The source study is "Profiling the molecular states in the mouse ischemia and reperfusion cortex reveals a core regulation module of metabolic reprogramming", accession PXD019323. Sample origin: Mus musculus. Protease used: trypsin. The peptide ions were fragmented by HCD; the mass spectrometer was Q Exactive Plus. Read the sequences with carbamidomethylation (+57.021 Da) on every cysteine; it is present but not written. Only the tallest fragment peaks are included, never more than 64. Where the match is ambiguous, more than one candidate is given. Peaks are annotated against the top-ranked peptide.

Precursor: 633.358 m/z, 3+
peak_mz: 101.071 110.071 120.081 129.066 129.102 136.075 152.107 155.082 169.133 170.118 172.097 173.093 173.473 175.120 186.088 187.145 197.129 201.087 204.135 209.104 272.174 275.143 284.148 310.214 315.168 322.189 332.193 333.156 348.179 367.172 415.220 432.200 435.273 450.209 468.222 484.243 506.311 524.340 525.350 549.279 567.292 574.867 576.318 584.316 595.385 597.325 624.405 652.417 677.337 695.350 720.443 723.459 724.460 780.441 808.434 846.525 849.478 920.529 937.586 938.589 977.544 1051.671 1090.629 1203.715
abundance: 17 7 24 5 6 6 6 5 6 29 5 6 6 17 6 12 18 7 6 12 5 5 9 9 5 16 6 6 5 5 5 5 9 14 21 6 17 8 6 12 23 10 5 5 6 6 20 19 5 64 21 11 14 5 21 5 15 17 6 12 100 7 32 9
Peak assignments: y1 +R = 175.120 | y2 +F = 322.189 | y3 +L = 435.273 | y4 +A = 506.311 | y5 +K[+86.0368] = 720.443 | y7 +AE = 920.529 | y8 +G = 977.544 | y9 +L = 1090.629 | y10 +I = 1203.715 | b2 +HA = 209.104 | b4 +AS = 367.172 | b5 +T = 468.222 | b6 +V = 567.292 | b6²⁺ = 284.148 | b7 +Q = 695.350 | b7²⁺ = 348.179 | b8 +I = 808.434 | b5-H2O = 450.209 | b6-H2O = 549.279 | b6-H2O²⁺ = 275.143 | b7-H2O = 677.337 | a8 = 780.441 | int. GA = 129.066 | int. AE-CO = 173.093 | int. AE = 201.087 | int. AEK[+86.0368] = 415.220 | immonium Q = 101.071 | immonium H = 110.071 | immonium F = 120.081
Suggested sequence: HAASTVQILGAEK[+86.0368]ALFR, 0.90
Formula: C85H140N24O25; Calculated monoisotopic mass: 1897.0421 Da; Explained intensity: 62%; Bond coverage: 13 of 16; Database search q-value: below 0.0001; Protein match: Nucleolar protein 58 (Nop58, Q6DFW4); Taxon: Mus musculus; Precursor neutral mass: 1897.052 Da